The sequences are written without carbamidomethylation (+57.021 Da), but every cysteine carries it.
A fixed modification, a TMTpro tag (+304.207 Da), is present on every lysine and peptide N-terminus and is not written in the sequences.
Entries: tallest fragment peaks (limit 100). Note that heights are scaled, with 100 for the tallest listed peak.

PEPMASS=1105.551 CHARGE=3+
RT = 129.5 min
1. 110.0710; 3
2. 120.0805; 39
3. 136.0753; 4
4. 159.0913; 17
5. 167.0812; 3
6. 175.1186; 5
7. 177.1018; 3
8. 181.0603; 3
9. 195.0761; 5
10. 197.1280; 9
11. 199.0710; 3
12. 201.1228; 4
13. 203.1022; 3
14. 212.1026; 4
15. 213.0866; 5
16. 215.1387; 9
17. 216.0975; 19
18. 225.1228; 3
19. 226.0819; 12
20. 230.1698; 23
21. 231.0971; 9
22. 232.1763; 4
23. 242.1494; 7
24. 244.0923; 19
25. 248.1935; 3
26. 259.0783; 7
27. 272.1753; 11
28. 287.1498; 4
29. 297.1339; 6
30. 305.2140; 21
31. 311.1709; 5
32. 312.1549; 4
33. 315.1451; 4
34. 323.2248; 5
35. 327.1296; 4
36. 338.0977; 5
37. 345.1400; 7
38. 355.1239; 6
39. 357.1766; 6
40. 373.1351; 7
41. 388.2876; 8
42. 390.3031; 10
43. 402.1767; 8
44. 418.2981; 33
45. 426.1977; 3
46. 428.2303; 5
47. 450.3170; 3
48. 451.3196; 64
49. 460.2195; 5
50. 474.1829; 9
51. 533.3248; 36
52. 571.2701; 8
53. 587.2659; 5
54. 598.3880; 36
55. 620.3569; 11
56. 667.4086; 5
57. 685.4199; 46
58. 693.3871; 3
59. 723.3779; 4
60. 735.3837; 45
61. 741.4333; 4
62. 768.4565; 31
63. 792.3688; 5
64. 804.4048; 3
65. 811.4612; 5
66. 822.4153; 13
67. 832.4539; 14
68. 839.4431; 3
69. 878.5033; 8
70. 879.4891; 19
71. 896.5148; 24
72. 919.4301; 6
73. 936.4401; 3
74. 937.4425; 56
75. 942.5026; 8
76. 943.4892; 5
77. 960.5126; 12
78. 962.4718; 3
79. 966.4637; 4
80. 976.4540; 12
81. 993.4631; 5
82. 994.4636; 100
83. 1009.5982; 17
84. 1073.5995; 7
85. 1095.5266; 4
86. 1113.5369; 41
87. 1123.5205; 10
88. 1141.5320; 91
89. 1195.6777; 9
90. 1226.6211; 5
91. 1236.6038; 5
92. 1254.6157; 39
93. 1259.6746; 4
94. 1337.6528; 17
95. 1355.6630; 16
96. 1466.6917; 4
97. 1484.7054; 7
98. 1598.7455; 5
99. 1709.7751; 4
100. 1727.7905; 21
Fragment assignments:
* 451.3196 = y1 +K
* 598.3880 = y2 +F
* 685.4199 = y3 +S
* 832.4539 = y4 +M[+15.9949]
* 960.5126 = y5 +Q
* 1073.5995 = y6 +I
* 1259.6746 = y7 +W
* 418.2981 = b1 +I
* 533.3248 = b2 +D
* 620.3569 = b3 +S
* 735.3837 = b4 +D
* 822.4153 = b5 +S
* 937.4425 = b6 +D
* 994.4636 = b7 +G
* 1141.5320 = b8 +F
* 1254.6157 = b9 +L
* 1355.6630 = b10 +T
* 1484.7054 = b11 +E
* 1598.7455 = b12 +N
* 1727.7905 = b13 +E
* 667.4086 = y3-H2O
* 768.4565 = y4-CH4SO
* 896.5148 = y5-CH4SO
* 942.5026 = y5-H2O
* 943.4892 = y5-NH3
* 1009.5982 = y6-CH4SO
* 1195.6777 = y7-CH4SO
* 804.4048 = b5-H2O
* 919.4301 = b6-H2O
* 976.4540 = b7-H2O
* 1123.5205 = b8-H2O
* 1236.6038 = b9-H2O
* 1337.6528 = b10-H2O
* 1466.6917 = b11-H2O
* 1709.7751 = b13-H2O
* 390.3031 = a1
* 966.4637 = a7
* 1113.5369 = a8
* 1226.6211 = a9
* 197.1280 = int LT-H2O
* 201.1228 = int LS
* 203.1022 = int TE-CO
* 213.0866 = int TE-H2O
* 215.1387 = int LT
* 216.0975 = int SQ
* 226.0819 = int EN-H2O
* 231.0971 = int TE
* 242.1494 = int IQ
* 244.0923 = int EN
* 287.1498 = int QW-CO
* 315.1451 = int QW
* 327.1296 = int TEN-H2O
* 345.1400 = int TEN
* 355.1239 = int ENE-H2O
* 357.1766 = int NEL
* 373.1351 = int ENE
* 402.1767 = int SQW
* 428.2303 = int QWI
* 474.1829 = int TENE
* 120.0805 = imm F
* 159.0913 = imm W
* 305.2140 = whole tag
Sequence: IDSDSDGFLTENELSQWIQM[+15.9949]SFK
Reliability: 99%
Could also be: nothing close
Calculated mass: 3313.6310 Da
Backbone bonds with an ion: 20 of 22
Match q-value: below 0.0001
Source protein: Reticulocalbin-2 (Rcn2, Q8BP92)
Organism: Mus musculus
Measured neutral mass: 3313.631 Da
Residues whose order the peaks leave open: L14-Q16

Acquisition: The sample under study is from Mus musculus. Sample details: material: chondrocytes; extract: total protein (unenriched); fraction: 05. The protein sample was treated with trypsin for digestion. MS/MS acquired on Orbitrap Fusion Lumos.